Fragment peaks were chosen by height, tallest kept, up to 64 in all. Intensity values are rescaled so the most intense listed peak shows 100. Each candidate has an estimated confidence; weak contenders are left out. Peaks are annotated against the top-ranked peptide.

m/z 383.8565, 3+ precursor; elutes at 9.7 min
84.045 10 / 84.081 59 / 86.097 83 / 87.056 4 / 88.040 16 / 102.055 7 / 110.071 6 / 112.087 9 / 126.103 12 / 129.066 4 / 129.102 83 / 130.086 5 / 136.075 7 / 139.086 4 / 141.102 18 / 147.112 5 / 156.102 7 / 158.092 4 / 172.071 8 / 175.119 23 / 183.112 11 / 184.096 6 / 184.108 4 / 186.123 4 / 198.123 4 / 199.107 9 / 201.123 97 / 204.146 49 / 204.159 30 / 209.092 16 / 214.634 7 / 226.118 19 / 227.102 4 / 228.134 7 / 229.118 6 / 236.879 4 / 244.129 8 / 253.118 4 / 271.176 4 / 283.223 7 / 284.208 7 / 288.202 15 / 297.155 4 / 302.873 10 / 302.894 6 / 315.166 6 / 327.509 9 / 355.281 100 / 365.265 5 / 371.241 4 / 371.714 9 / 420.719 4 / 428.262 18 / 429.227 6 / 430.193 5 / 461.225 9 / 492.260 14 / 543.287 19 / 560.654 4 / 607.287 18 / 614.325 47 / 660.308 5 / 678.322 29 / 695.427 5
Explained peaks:
175.119  y(1)
288.202  y(2)
492.260  y(4)
607.287  y(5)
678.322  y(6)
461.225  y(8)(2+)
229.118  b(2)
158.092  y(1)-NH3
271.176  y(2)-NH3
371.241  y(3)-CH4SO
428.262  y(4)-CH4SO
543.287  y(5)-CH4SO
614.325  y(6)-CH4SO
660.308  y(6)-H2O
429.227  y(8)-CH4SO(2+)
88.040  a(1)
201.123  a(2)
315.166  int(DKA)
430.193  int(DKAD)
84.081  Imm-K-NH3
86.097  Imm-L/I
112.087  Imm-R-NH3
Best candidate: DLDKADGM[Oxidation]IR [0.99]
Mods: oxidation on M8
Calculated monoisotopic mass: 1148.5496 Da
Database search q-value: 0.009
From protein: Plectin (Plec, Q9QXS1)
Taxon: Mus musculus
Measured neutral mass: 1148.548 Da
Stretches of unproven order: D1-L2, D3-K4, G7-M8

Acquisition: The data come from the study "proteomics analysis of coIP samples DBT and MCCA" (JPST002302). The material is from Mus musculus. Recorded for this sample: treatment: IgG control pull-down. Proteins were subjected to digestion with trypsin. Measured on Q Exactive (HCD).